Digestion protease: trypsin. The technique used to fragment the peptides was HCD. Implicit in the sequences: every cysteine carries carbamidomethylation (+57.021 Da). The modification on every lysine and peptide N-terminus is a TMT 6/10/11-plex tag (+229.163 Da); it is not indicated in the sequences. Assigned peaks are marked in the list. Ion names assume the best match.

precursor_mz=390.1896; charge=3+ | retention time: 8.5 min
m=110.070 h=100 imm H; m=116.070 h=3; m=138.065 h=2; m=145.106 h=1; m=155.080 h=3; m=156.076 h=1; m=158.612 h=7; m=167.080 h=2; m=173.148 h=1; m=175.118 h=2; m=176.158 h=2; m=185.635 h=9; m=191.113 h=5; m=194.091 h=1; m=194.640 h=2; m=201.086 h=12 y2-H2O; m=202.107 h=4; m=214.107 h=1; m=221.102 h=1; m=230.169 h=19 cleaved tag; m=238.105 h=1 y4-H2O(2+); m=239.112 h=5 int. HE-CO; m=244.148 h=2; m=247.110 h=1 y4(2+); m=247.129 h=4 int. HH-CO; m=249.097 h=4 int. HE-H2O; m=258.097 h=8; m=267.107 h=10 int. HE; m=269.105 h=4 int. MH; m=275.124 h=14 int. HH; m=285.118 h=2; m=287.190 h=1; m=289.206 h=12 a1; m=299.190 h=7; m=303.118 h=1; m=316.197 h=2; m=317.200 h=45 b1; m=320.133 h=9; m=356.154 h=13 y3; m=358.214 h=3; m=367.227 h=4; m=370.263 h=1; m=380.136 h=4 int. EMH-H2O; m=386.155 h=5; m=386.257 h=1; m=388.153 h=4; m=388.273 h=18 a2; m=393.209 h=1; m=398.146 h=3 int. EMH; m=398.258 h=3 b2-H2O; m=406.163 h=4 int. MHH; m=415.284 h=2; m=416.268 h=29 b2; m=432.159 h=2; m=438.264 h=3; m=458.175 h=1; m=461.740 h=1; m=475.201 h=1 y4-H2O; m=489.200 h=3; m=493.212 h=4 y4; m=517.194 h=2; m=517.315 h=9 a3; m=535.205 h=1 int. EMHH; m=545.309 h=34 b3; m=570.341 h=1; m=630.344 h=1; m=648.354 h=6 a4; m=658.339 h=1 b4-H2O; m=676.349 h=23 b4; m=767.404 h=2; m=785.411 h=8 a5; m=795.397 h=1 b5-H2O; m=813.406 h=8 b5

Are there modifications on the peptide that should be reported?
No, none to report.

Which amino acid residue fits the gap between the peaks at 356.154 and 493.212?
Observed 137.058, residue mass 137.059, matched to histidine (H).

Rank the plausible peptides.
SVEMHHEA
Confidence in the match: very likely, 95%